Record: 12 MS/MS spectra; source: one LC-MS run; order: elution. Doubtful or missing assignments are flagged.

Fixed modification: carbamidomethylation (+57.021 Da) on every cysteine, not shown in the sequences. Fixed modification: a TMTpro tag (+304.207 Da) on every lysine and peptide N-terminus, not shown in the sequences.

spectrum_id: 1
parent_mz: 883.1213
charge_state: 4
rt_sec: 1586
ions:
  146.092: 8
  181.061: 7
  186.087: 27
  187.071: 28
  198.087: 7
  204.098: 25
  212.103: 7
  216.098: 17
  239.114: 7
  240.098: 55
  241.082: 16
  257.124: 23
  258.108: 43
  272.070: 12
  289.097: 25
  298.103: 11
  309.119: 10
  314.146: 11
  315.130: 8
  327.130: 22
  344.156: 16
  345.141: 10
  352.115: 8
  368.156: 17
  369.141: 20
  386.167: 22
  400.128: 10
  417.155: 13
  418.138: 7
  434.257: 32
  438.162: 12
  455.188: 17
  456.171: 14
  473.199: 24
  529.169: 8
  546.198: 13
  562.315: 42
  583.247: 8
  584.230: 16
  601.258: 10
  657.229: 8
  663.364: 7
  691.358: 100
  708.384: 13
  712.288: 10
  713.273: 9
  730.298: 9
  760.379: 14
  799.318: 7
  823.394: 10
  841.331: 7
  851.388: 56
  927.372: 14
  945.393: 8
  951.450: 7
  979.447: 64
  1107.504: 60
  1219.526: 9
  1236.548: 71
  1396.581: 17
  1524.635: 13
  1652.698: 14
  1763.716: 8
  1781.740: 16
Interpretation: EQECQQECQQESQQESQQESQQEQQG, probability 0.90
Monoisotopic mass: 3528.4562 Da
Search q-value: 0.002
From protein: Protein S100-A16 (S100a16, A6J6N9)
Position in protein: 96-121
Organism: Rattus norvegicus
Peak identities: y2-18 at 186.087 | y2-17 at 187.071 | internal SQ-18 at 198.087 | y2 at 204.098 | internal SQ at 216.098 | internal QE-18 at 240.098 | internal QQ at 257.124 | internal QE at 258.108 | internal CQ at 289.097 | y3-18 at 314.146 | y3-17 at 315.130 | internal QES-18 at 327.130 | internal SQQ at 344.156 | internal QES at 345.141 | internal QQE-18 at 368.156 | internal QQE at 386.167 | internal QEC-18 at 400.128 | internal CQQ at 417.155 | internal QEC at 418.138 | b1 at 434.257 | internal QQES at 473.199 | internal QECQ at 546.198 | b2 at 562.315 | a3 at 663.364 | b3 at 691.358 | a4 at 823.394 | b4 at 851.388 | a5 at 951.450 | b5 at 979.447 | b6 at 1107.504 | b7-17 at 1219.526 | b7 at 1236.548 | b8 at 1396.581 | b9 at 1524.635 | b10 at 1652.698 | b11-18 at 1763.716 | b11 at 1781.740

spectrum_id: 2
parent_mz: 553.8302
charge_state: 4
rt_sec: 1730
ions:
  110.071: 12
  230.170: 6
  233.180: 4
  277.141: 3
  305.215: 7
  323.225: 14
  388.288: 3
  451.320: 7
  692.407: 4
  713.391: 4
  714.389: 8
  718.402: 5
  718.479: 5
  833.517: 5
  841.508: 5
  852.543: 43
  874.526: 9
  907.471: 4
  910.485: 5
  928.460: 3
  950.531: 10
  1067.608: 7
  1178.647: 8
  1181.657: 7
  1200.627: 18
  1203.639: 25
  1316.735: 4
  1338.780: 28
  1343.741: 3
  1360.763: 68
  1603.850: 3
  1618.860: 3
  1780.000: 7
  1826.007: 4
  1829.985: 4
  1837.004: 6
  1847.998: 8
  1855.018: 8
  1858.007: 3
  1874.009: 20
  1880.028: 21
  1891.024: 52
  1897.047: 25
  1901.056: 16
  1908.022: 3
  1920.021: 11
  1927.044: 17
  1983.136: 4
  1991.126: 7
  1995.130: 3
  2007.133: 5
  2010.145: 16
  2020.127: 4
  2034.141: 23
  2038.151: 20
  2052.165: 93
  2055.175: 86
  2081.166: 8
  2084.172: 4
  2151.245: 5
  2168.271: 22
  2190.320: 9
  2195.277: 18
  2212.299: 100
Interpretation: KDHRPETPGIK, carrying a sodium ion in place of a proton (+21.982 Da) at an undetermined site, probability 0.30
Peak identities: Imm-H at 110.071 | tag ion at 305.215 | y1 at 451.320 | y4 at 718.479 | b2 at 852.543 | y7 at 1067.608 | y9-17 at 1343.741 | y9 at 1360.763 | parent at 2212.299

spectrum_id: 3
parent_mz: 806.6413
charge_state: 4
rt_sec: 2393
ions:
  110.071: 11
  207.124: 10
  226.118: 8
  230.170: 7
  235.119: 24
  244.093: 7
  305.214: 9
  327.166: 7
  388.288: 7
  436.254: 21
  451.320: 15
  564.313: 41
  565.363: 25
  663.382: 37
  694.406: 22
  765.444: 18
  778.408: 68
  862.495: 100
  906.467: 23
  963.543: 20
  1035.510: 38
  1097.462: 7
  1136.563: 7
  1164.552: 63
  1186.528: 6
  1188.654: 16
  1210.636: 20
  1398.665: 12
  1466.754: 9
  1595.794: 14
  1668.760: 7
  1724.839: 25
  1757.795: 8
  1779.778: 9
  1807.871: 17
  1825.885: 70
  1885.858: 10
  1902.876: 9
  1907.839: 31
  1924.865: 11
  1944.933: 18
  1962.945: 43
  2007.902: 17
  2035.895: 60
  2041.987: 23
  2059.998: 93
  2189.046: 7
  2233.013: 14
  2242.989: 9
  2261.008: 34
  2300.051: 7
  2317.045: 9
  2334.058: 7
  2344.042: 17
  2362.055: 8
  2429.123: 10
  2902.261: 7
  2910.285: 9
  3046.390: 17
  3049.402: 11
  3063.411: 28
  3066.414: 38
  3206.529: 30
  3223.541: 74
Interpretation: MQVDQEEPHTEEQQPQTPAENK plus a sodium ion in place of a proton (+21.982 Da), site not determined, probability 0.90
From protein: Heat shock 70 kDa protein 4 (Hspa4, O88600)
Position in protein: 522-543
Organism: Rattus norvegicus
Peak identities: Imm-H at 110.071 | internal PH-28 at 207.124 | internal QP at 226.118 | internal PH at 235.119 | internal DQ at 244.093 | tag ion at 305.214 | internal PQT at 327.166 | b1 at 436.254 | y1 at 451.320 | b2 at 564.313 | y2 at 565.363 | b3 at 663.382 | y3 at 694.406 | y4 at 765.444 | b4 at 778.408 | y5 at 862.495 | b5 at 906.467 | y6 at 963.543 | b6 at 1035.510 | a7 at 1136.563 | b7 at 1164.552 | y8 at 1188.654 | b9 at 1398.665 | y11 at 1595.794 | y12 at 1724.839 | b12 at 1779.778 | y13-18 at 1807.871 | y13 at 1825.885 | b13 at 1907.839 | y14-18 at 1944.933 | y14 at 1962.945 | a14 at 2007.902 | b14 at 2035.895 | y15-18 at 2041.987 | y15 at 2059.998 | y16 at 2189.046 | a16 at 2233.013 | b16-18 at 2242.989 | b16 at 2261.008 | a17 at 2334.058 | b17-18 at 2344.042 | b17 at 2362.055 | y18-17 at 2429.123 | parent at 3223.541

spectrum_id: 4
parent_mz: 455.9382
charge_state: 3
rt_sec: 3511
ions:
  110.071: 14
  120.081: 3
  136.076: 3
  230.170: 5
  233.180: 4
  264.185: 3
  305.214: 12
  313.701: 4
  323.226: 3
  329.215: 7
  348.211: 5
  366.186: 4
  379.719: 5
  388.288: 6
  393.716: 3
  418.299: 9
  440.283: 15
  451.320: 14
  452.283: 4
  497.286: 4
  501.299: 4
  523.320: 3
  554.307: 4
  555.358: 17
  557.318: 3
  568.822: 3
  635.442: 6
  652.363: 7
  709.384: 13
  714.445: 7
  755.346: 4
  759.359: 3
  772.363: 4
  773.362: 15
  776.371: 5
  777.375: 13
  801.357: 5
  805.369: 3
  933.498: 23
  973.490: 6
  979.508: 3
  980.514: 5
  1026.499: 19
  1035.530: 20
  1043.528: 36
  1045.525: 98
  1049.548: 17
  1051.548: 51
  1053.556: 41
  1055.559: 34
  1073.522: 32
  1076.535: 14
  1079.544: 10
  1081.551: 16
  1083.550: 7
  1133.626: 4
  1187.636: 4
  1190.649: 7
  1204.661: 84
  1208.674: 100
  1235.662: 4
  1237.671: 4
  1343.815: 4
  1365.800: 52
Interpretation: FAADAIK and a sodium ion in place of a proton (+21.982 Da), position not fixed by the fragments, probability 0.25
Peak identities: Imm-F at 120.081 | tag ion at 305.214 | y1 at 451.320 | b1 at 452.283 | b2 at 523.320 | y3 at 635.442 | parent at 1365.800

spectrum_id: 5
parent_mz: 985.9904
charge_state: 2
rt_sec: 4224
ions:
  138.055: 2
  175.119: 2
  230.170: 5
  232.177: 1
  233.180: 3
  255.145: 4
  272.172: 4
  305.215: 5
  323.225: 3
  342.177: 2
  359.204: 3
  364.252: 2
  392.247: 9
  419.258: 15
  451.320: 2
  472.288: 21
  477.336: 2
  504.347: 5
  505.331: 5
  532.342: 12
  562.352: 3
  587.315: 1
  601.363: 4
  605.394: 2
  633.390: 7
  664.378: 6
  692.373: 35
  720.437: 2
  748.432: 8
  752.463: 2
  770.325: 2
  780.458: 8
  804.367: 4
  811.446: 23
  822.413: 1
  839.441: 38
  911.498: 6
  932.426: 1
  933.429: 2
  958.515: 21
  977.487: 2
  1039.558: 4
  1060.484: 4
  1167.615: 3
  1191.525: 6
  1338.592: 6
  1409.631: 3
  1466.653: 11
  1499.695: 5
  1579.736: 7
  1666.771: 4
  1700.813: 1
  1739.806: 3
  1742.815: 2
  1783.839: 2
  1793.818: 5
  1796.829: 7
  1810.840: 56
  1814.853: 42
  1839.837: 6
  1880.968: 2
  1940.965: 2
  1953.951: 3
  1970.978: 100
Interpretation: SLGAFMQQGCDISPR, probability 0.99
Monoisotopic mass: 1969.9675 Da
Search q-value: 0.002
Peak identities: y1 at 175.119 | y2-17 at 255.145 | y2 at 272.172 | tag ion at 305.215 | y3-17 at 342.177 | y3 at 359.204 | a1 at 364.252 | b1 at 392.247 | y4 at 472.288 | a2 at 477.336 | b2 at 505.331 | b3 at 562.352 | y5 at 587.315 | a4 at 605.394 | b4 at 633.390 | a5 at 752.463 | b5 at 780.458 | y7 at 804.367 | b6 at 911.498 | y8 at 932.426 | y8 iso1 at 933.429 | parent-17(2+) at 977.487 | b7 at 1039.558 | y9 at 1060.484 | b8 at 1167.615 | y10 at 1191.525 | y11 at 1338.592 | y12 at 1409.631 | y13 at 1466.653 | b11 at 1499.695 | y14 at 1579.736 | parent at 1970.978

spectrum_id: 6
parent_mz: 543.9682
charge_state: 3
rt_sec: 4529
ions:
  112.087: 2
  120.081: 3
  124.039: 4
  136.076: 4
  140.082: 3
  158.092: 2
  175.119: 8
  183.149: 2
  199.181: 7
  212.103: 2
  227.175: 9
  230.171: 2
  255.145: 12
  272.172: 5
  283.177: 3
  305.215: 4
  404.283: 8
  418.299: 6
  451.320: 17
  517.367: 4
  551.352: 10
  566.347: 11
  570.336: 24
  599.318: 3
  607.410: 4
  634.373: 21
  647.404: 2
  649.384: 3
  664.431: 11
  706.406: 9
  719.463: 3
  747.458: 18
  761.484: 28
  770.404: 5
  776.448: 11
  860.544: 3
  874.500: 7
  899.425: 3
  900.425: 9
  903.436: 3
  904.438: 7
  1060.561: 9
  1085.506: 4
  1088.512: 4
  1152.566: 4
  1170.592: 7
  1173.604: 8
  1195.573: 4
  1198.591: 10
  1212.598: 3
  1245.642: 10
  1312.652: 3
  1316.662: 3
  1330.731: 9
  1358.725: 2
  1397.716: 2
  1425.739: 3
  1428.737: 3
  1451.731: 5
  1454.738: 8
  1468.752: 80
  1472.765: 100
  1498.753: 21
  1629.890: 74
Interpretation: ITQYLDAGGIPR and a sodium ion in place of a proton (+21.982 Da), position not fixed by the fragments, probability 0.40
Peak identities: Imm-R-17 at 112.087 | Imm-Y at 136.076 | y1-17 at 158.092 | y1 at 175.119 | y2-17 at 255.145 | y2 at 272.172 | tag ion at 305.215 | b1 at 418.299 | y6 at 570.336 | b3 at 647.404 | b6 at 1060.561 | y11-17 at 1195.573 | y11 at 1212.598 | b9 at 1245.642 | a10 at 1330.731 | b10 at 1358.725 | parent at 1629.890

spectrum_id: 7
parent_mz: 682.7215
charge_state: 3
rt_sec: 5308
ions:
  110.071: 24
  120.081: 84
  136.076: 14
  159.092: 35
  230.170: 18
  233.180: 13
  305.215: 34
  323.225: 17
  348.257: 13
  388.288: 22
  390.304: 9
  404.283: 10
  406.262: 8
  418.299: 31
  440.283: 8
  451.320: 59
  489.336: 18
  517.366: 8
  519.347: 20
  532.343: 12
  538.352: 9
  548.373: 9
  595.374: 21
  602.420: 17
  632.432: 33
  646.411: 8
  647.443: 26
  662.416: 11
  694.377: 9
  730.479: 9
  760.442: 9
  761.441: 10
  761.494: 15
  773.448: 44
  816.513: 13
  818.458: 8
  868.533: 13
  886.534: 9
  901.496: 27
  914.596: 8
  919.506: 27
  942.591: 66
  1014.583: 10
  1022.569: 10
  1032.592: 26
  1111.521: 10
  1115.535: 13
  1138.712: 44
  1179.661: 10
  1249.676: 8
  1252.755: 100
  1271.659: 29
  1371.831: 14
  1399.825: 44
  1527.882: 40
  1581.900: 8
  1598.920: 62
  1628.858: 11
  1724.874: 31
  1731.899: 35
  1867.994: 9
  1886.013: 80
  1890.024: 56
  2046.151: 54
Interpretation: LGGVEFNIDLPNK, carrying a sodium ion in place of a proton (+21.982 Da) at an undetermined site, probability 0.50
Peak identities: Imm-F at 120.081 | tag ion at 305.215 | a1 at 390.304 | b1 at 418.299 | y1 at 451.320 | b3 at 532.343 | y3 at 662.416 | b9 at 1271.659 | y12 at 1628.858 | parent at 2046.151

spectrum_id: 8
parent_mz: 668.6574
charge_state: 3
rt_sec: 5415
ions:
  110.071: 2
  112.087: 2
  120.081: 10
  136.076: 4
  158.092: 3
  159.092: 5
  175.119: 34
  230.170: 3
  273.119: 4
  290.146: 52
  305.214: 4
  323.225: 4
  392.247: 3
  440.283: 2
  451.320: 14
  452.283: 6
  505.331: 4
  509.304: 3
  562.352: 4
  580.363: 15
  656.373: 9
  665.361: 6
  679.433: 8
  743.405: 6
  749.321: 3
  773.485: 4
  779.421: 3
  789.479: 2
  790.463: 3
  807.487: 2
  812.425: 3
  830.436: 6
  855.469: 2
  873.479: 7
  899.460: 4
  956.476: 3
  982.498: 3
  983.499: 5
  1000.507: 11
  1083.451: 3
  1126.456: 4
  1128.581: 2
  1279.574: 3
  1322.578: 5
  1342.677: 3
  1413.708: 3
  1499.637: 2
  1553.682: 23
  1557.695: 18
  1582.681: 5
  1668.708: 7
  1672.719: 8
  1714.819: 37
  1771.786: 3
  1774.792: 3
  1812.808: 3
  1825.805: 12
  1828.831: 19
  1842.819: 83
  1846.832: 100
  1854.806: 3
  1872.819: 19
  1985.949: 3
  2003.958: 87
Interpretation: unassigned

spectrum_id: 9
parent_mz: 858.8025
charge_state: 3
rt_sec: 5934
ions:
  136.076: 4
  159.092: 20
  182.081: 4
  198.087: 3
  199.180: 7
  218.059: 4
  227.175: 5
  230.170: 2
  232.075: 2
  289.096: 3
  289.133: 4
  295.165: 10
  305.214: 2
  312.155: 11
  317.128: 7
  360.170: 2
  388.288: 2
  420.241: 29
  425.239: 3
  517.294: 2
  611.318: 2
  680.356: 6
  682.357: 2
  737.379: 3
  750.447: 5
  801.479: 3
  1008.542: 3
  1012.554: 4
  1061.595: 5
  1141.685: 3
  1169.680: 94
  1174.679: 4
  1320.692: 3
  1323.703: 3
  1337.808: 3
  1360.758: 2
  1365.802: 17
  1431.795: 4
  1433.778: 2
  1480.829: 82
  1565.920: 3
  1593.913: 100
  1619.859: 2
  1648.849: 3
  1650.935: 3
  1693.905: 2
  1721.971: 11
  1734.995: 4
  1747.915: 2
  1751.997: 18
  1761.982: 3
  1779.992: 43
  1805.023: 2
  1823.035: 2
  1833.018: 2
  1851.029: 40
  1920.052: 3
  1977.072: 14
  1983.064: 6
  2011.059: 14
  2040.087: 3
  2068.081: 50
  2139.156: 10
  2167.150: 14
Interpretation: DPYGKPVDLWACGVILY, probability 0.65 or DPYGKPVDIWACGVILY, probability 0.30
These differ only by I and L, which have the same mass.
Peak identities, taking the likeliest candidate: Imm-Y at 136.076 | Imm-W at 159.092 | y1 at 182.081 | internal IL-28 at 199.180 | internal CG at 218.059 | internal IL at 227.175 | internal AC at 232.075 | internal ACG at 289.096 | y2 at 295.165 | tag ion at 305.214 | internal PVD at 312.155 | internal CGV at 317.128 | b1 at 420.241 | internal PVDL at 425.239 | b2 at 517.294 | internal PVDLW at 611.318 | b3 at 680.356 | internal PVDLWA at 682.357 | b4 at 737.379 | internal PYGK at 750.447 | a5 at 1141.685 | b5 at 1169.680 | a7 at 1337.808 | b7 at 1365.802 | b8 at 1480.829 | a9 at 1565.920 | b9 at 1593.913 | a10 at 1751.997 | b10-18 at 1761.982 | b10 at 1779.992 | a11 at 1823.035 | b11-18 at 1833.018 | b11 at 1851.029 | a12 at 1983.064 | b12 at 2011.059 | y15-18 at 2040.087 | b13 at 2068.081 | a14 at 2139.156 | b14 at 2167.150

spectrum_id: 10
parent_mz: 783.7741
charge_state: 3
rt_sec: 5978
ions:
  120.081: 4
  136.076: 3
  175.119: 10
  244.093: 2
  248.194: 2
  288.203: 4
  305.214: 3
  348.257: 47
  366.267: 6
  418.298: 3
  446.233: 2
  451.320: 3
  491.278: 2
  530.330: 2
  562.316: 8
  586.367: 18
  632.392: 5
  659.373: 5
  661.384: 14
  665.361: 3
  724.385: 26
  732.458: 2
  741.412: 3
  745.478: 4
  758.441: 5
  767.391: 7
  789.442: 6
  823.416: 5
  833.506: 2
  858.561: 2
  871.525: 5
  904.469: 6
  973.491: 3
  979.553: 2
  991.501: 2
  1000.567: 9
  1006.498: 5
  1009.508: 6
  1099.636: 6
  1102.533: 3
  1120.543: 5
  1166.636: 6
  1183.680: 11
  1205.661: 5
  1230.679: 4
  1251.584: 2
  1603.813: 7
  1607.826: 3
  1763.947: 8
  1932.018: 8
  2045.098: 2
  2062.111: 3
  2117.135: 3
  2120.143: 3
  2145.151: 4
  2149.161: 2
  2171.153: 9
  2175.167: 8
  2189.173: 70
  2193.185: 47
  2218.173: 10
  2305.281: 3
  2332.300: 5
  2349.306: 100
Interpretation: ISVQTPVDQLLQDGLQLR with a sodium ion in place of a proton (+21.982 Da); the site is not settled, probability 0.40
Peak identities: y1 at 175.119 | y2 at 288.203 | tag ion at 305.214 | b1 at 418.298 | y5 at 586.367 | b4 at 732.458 | b5 at 833.506 | b8 at 1166.636 | y10 at 1183.680 | b13 at 1763.947 | y17 at 1932.018 | b16-17 at 2045.098 | b16 at 2062.111 | parent at 2349.306

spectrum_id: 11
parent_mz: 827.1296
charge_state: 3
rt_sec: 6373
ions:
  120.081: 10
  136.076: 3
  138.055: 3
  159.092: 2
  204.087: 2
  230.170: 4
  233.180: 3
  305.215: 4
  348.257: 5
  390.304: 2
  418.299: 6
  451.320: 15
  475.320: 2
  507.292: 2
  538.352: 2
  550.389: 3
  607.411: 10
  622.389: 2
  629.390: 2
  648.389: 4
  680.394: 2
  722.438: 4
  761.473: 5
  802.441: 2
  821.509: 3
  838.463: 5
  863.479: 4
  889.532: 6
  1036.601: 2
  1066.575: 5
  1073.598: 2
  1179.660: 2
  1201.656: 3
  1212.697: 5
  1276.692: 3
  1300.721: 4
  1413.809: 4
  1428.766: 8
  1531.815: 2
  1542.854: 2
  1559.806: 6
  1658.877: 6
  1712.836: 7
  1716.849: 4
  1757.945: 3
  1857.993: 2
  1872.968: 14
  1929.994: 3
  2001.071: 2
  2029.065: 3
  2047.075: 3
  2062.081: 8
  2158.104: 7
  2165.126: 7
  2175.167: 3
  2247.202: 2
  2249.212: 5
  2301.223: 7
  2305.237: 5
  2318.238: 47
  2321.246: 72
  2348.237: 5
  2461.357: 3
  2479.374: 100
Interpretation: no peptide assigned

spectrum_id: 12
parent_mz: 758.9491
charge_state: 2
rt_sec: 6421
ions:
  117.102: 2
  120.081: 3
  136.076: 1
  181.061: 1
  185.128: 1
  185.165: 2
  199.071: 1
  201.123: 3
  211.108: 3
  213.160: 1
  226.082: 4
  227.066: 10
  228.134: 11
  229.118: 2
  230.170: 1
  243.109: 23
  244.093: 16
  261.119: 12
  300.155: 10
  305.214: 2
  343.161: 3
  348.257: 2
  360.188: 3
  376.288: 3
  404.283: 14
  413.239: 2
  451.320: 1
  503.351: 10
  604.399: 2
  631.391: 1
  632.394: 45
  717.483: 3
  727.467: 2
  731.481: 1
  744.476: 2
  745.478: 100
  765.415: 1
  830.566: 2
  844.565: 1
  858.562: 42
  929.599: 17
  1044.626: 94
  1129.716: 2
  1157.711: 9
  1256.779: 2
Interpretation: VVELLADIVQN, probability 0.99
Monoisotopic mass: 1515.8833 Da
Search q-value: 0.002
From protein: Cytochrome b-c1 complex subunit 1, mitochondrial (Uqcrc1, Q68FY0)
Position in protein: 143-153
Organism: Rattus norvegicus
Peak identities: internal LA at 185.128 | internal IV-28 at 185.165 | internal VE-28 at 201.123 | internal VE-18 at 211.108 | internal IV at 213.160 | internal VQ at 228.134 | internal VE at 229.118 | y2-18 at 243.109 | y2-17 at 244.093 | y2 at 261.119 | internal LAD at 300.155 | tag ion at 305.214 | y3-17 at 343.161 | y3 at 360.188 | a1 at 376.288 | b1 at 404.283 | internal LLAD at 413.239 | b2 at 503.351 | a3 at 604.399 | b3 at 632.394 | a4 at 717.483 | b4-18 at 727.467 | b4 at 745.478 | a5 at 830.566 | b5 at 858.562 | b6 at 929.599 | b7 at 1044.626 | a8 at 1129.716 | b8 at 1157.711 | b9 at 1256.779

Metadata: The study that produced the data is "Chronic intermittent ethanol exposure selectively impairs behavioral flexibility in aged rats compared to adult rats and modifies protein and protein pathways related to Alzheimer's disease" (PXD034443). The specimen is from Rattus norvegicus. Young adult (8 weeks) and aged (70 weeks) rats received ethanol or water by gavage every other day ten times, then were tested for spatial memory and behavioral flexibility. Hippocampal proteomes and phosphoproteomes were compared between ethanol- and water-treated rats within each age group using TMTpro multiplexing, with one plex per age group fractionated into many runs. Conditions of this sample: material: hippocampus; time: aged (70 weeks old at start); tmt mix: ethanol gavage and water gavage rats; fraction: 9. The proteins had been digested by trypsin. Mass spectrometer: Q Exactive HF.